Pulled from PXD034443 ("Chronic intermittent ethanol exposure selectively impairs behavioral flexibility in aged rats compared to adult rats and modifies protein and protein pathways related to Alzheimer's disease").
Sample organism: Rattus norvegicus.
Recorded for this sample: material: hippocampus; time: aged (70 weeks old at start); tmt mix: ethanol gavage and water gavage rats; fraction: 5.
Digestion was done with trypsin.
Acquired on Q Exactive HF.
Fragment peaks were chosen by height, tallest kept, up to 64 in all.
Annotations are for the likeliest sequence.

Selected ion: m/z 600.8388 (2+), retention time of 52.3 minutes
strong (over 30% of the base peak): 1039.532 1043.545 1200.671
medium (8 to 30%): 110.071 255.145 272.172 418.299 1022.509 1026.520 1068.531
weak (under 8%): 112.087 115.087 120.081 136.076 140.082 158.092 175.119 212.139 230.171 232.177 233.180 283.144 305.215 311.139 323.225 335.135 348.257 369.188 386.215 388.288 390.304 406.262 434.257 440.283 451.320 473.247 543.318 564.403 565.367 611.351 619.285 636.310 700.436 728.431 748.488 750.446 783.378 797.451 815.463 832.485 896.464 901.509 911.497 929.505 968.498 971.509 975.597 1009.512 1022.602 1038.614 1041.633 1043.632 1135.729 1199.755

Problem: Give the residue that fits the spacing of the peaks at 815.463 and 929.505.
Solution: Gap: 114.042 | Match: asparagine (N) | Residue mass: 114.043

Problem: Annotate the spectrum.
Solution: 112.087 imm. R-NH3, 120.081 imm. F, 136.076 imm. Y, 158.092 y1-NH3+, 175.119 y1+, 255.145 y2-NH3+, 272.172 y2+, 305.215 cleaved tag, 369.188 y3-NH3+, 386.215 y3+, 390.304 a1+, 418.299 b1+, 473.247 y4+, 565.367 b2+, 619.285 y5-NH3+, 636.310 y5+, 700.436 a3+, 728.431 b3+, 783.378 y6+, 797.451 b4-H2O+, 815.463 b4+, 901.509 a5+, 911.497 b5-H2O+, 929.505 b5+, 1200.671 precursor+

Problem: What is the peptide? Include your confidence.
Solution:
1. (tmtpro)-LFYSNPR	99%

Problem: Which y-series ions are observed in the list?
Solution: y1, y2, y3, y4, y5 and y6.

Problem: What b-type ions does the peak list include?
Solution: b1, b2, b3, b4 and b5.